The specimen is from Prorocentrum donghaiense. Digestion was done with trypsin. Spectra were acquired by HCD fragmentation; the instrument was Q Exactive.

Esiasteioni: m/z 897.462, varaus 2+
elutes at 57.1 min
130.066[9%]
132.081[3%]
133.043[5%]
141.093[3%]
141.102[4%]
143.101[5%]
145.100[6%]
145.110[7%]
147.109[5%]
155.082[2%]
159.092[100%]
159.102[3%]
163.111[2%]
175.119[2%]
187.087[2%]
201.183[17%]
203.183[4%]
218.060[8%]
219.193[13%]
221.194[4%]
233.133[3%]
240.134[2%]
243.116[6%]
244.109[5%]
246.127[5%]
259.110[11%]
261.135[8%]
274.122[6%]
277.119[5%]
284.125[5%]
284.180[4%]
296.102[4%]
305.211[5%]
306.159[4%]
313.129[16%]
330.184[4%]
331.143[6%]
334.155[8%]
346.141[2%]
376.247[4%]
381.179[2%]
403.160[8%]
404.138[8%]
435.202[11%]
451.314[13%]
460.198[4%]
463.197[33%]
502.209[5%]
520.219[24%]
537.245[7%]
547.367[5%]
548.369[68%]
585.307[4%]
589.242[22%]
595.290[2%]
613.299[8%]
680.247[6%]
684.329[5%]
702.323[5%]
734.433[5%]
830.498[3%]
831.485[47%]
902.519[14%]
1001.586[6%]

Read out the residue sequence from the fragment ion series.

Charge 2+ and m/z 897.462 put the neutral mass of the precursor at 1792.909 Da.

y ladder as read from the C-terminus, with water plus a proton (19.018) as the base:
y1 451.314: +432.296 = K(+304.21)
y2 548.369: +97.055 = P
y ion 734.433: +186.064 = perhaps W, or A + D, or E + G (order unknown)
y ion 831.485: +97.052 = P
y ion 902.519: +71.034 = A
y ion 1001.586: +99.067 = V
Final y -> MH+: 792.33 = an open gap

The b-ion series, read from the N-terminus, with a start of 1.007 (one proton):
b2 277.119: +276.112 = perhaps E + F (order unknown)
b3 463.197: +186.078 = W
b4 520.219: +57.022 = G
b5 680.247: +160.028 = C(+57.02)

Given the precursor mass, the b ion at 680.247 and the y ion at 1001.586 break bonds that are 113.09 apart: L/I

The steps fix <gap 276.112>WGC[Carbamidomethyl]LVAP<gap 186.064>PK[iTRAQ8plex], where a mass stands for residues that they leave open. Read L as L or I.

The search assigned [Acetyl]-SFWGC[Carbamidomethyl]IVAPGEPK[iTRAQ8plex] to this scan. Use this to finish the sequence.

- [Acetyl]-SF: calculated 276.111, observed 276.112
- GE: calculated 186.064, observed 186.064
Total: 1792.912 Da calculated, 1792.909 Da from the precursor.

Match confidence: very high, 99%
Fragment ions:
451.314	y1
548.369	y2
734.433	y4
831.485	y5
902.519	y6
1001.586	y7
277.119	b2
463.197	b3
520.219	b4
680.247	b5
259.110	b2-H2O
502.209	b4-H2O
435.202	a3
155.082	PG internal
218.060	GC[Carbamidomethyl] internal
244.109	WG internal
246.127	C[Carbamidomethyl]I-CO internal
274.122	C[Carbamidomethyl]I internal
284.125	PGE internal
306.159	FW-CO internal
331.143	GC[Carbamidomethyl]I internal
334.155	FW internal
381.179	PGEP internal
404.138	WGC[Carbamidomethyl] internal
133.043	Imm-C(cam)
159.092	Imm-W
305.211	tag ion